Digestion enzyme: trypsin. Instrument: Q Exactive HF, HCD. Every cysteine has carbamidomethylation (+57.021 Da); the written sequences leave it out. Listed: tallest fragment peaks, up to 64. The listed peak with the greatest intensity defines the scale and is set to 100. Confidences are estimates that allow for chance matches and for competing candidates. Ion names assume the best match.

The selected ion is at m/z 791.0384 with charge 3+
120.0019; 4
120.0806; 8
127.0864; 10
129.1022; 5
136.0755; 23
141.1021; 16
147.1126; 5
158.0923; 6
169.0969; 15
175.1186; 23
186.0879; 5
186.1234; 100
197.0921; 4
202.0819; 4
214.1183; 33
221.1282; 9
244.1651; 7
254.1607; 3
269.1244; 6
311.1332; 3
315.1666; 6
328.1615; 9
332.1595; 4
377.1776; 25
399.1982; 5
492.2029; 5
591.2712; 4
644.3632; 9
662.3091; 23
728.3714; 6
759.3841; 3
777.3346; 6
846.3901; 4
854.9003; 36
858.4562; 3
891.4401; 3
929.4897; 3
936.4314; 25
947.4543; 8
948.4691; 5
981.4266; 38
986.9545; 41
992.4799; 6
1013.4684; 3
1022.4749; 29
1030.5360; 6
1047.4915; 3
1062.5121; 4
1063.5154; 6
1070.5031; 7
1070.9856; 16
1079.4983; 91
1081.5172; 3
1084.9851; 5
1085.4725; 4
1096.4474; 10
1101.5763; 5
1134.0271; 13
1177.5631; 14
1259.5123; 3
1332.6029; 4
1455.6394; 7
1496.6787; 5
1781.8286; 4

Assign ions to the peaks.
186.1234  a2
1079.4983  y19²⁺
986.9545  y17²⁺
981.4266  y9
854.9003  y15²⁺
214.1183  b2
1022.4749  y18²⁺
936.4314  y16²⁺
377.1776  y3
136.0755  Y immonium
175.1186  y1
662.3091  y6
1070.9856  y19-NH3²⁺
1096.4474  y10
328.1615  b3
120.0806  F immonium
1455.6394  y13
728.3714  int(PRPVYN[Deamidated])
777.3346  y7
158.0923  y1-NH3
399.1982  b4
186.0879  int(NA)
492.2029  y4
591.2712  y5
197.0921  b2-NH3
846.3901  b15-H2O²⁺
1013.4684  y18-H2O²⁺
311.1332  b3-NH3
254.1607  int(PR)
1259.5123  y11

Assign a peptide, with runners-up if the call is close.
NVNATYPRPVYN[Deamidated]GFDAVDSDR
Reliability: high, 99%
Next best: n/a

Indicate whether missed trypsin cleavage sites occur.
Count: 0.